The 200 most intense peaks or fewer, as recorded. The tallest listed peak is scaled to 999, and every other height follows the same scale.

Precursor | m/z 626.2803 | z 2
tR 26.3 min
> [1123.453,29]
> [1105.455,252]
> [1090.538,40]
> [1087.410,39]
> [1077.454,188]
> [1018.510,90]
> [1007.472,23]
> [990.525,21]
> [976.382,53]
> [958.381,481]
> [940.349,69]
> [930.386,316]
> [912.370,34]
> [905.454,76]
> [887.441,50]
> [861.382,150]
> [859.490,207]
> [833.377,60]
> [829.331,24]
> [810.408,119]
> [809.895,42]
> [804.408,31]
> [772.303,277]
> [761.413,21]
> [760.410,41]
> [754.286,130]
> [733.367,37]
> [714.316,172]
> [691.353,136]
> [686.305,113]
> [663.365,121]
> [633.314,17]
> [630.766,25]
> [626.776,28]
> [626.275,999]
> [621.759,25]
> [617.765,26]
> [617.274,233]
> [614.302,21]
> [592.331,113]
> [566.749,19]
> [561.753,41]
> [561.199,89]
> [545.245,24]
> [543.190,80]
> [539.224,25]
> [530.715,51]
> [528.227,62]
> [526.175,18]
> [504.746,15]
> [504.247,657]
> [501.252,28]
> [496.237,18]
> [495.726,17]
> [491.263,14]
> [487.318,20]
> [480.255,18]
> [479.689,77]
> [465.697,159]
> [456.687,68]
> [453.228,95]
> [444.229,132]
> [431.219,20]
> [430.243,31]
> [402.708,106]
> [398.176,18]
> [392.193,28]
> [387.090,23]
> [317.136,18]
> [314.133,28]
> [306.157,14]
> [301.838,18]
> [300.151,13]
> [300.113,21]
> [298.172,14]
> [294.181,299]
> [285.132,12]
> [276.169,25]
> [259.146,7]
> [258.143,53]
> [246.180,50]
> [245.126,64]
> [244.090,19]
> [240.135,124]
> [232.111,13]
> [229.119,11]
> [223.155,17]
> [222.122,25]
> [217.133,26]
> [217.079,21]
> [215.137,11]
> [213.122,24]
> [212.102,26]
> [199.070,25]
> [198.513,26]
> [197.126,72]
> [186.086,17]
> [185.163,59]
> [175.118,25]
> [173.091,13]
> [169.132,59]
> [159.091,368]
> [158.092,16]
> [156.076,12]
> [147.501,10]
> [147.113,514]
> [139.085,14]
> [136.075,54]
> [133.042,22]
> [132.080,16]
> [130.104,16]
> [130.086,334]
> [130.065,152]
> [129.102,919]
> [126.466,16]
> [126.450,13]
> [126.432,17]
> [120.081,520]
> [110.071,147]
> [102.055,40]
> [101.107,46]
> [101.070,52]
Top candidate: EDC[Carbamidomethyl]RPNWFK (0.98)
Molecular formula: C55H78N16O16S
Mass error: -3.3 ppm
Matched intensity: 55%
Backbone bonds with an ion: 6 of 8
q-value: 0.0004
Protein's organism: Sordaria macrospora
Neutral mass: 1250.546 Da
Stretches of unproven order: C3-R4, P5-N6
Fragment annotation: imm. K 101.107, a1 102.055, imm. F 120.081, y1-18 129.102, y1-17 130.086, y1-18 iso1 130.104, imm. C(cam) 133.042, y1 147.113, imm. W 159.091, internal PN 212.102, a2 217.079, y2-18 276.169, y2 294.181, internal C[Carbamidomethyl]R 317.136, b3-18 387.090, b7^2+ 479.689, y3 480.255, y7-17^2+ 495.726, y7^2+ 504.247, y7^2+ iso1 504.746, b4-18 543.190, internal PNWF 545.245, b4 561.199, y8^2+ 561.753, p-18^2+ 617.274, p-17^2+ 617.765, y5 691.353, b6-18 754.286, b6 772.303, a7 930.386, b7 958.381, y7 1007.472, a8 1077.454, b8 1105.455

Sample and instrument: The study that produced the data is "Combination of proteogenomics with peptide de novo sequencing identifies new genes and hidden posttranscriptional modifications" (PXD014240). The biological material was derived from Sordaria macrospora. Sample conditions: strain: R19027 (wild type); genotype: wild type; genome: PRJNA391581; material: mycelium; time: 7 days; medium: BMM liquid medium; method: trypsin digestion, pH 8. enzyme=trypsin.